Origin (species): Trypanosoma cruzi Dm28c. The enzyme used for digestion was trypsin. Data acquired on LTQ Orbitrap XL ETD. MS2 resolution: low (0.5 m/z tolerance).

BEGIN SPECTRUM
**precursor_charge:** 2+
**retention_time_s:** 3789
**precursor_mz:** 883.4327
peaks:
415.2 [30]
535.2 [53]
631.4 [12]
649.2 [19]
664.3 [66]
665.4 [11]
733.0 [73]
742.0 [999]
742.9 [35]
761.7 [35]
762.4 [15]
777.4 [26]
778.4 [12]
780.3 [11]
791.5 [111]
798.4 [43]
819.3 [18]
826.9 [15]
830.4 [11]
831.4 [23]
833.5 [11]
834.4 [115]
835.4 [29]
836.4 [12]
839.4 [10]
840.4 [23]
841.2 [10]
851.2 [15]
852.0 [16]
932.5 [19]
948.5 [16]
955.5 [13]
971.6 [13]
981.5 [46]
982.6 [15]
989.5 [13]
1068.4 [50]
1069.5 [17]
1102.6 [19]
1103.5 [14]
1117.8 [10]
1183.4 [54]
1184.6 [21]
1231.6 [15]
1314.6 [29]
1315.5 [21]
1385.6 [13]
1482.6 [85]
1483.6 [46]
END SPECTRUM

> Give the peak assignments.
{"535.2": "y4", "664.3": "y5 +E", "777.4": "y6 +L", "834.4": "y7 +G", "981.5": "y8 +F", "1068.4": "y9 +S", "1183.4": "y10 +D", "1482.6": "y13 +PAM", "742.0": "y13(2+)", "791.5": "y14(2+) +V", "989.5": "b10", "1102.6": "b11 +L", "1231.6": "b12 +E", "733.0": "y13-H2O(2+)", "665.4": "y5 iso1", "778.4": "y6 iso1", "835.4": "y7 iso1", "982.6": "y8 iso1", "1069.5": "y9 iso1", "1103.5": "b11 iso1", "1184.6": "y10 iso1", "1483.6": "y13 iso1"}

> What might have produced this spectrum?
  ALVPAMDSFGLETQMR (0.99)